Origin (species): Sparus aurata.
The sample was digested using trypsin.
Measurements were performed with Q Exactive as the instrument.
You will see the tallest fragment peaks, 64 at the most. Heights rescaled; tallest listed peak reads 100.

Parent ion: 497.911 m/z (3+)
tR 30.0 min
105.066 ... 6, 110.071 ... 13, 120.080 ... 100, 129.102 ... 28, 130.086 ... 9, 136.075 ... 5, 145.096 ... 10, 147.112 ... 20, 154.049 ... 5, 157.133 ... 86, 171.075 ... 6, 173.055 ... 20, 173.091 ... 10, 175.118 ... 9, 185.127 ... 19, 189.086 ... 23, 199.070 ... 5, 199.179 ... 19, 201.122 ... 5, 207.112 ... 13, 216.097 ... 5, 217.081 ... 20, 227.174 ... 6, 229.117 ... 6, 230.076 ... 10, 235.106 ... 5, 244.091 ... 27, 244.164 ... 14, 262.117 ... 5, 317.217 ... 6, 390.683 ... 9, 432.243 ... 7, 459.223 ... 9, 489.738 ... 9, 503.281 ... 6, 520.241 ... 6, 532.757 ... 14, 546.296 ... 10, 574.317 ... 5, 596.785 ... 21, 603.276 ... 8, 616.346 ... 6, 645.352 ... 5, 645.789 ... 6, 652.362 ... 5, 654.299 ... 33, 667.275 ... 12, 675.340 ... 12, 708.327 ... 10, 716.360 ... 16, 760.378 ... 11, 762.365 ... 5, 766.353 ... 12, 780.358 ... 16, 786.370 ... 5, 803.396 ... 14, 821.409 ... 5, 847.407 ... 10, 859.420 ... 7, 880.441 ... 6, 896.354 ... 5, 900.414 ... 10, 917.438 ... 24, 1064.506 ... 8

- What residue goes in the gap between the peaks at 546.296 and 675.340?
  gap=129.044; residue=glutamate (E); residue mass=129.043

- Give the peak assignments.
  147.112 (y1 +K); 546.296 (y4 +NRE); 675.340 (y5 +E); 803.396 (y6 +Q); 917.438 (y7 +N); 459.223 (y7^2); 1064.506 (y8 +F); 532.757 (y8^2); 596.785 (y10^2 +GA); 654.299 (y11^2 +D); 185.127 (b2 +AL); 129.102 (y1-18); 130.086 (y1-17); 786.370 (y6-17); 900.414 (y7-17); 645.789 (y11-17^2); 157.133 (a2); 173.055 (internal DG); 201.122 (internal LD-28); 216.097 (internal EN-28); 229.117 (internal LD); 244.091 (internal EN); 262.117 (internal FN); 120.080 (imm F)

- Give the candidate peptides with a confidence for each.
  ALDGAFNQENREK 99%

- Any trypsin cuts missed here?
  missed=1; after R11.

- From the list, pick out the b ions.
  b2.

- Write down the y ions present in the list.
  y1, y4, y5, y6, y7, y8, y10 and y11.